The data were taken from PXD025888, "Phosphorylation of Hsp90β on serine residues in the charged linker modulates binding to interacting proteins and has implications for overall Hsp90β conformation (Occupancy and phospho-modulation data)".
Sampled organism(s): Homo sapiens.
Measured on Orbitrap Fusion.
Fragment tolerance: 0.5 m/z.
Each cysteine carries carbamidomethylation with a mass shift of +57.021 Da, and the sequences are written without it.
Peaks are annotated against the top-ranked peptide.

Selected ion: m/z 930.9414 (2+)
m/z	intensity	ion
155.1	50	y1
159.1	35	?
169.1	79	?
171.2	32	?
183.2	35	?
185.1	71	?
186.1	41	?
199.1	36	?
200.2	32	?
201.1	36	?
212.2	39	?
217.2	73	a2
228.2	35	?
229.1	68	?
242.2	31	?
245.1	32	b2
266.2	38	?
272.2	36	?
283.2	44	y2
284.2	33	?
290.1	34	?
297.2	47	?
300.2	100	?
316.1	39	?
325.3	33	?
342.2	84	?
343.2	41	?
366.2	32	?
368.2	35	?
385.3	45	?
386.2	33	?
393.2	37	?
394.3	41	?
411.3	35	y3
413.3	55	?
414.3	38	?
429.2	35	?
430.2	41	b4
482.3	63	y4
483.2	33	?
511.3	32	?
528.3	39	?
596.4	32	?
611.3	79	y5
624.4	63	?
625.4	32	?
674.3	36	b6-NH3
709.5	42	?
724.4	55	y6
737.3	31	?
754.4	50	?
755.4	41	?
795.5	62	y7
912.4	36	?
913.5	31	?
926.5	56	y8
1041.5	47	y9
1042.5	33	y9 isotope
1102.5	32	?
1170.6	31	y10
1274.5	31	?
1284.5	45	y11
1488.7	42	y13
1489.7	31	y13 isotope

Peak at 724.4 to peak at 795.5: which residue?
They sit 71.1 apart, and that matches alanine (A) (residue mass 71.0).

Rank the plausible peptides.
LMQGFNEDMAIEAQQK[Label:13C(6)15N(2)]
Confidence in the match: near certain, 99%
Runners-up: n/a

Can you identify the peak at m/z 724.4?
The ion y6 accounts for m/z 724.4: the last 6 residues (IEAQQK), charge 1+.

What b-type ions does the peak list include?
b2 and b4.

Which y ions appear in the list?
y1, y2, y3, y4, y5, y6, y7, y8, y9, y10, y11 and y13.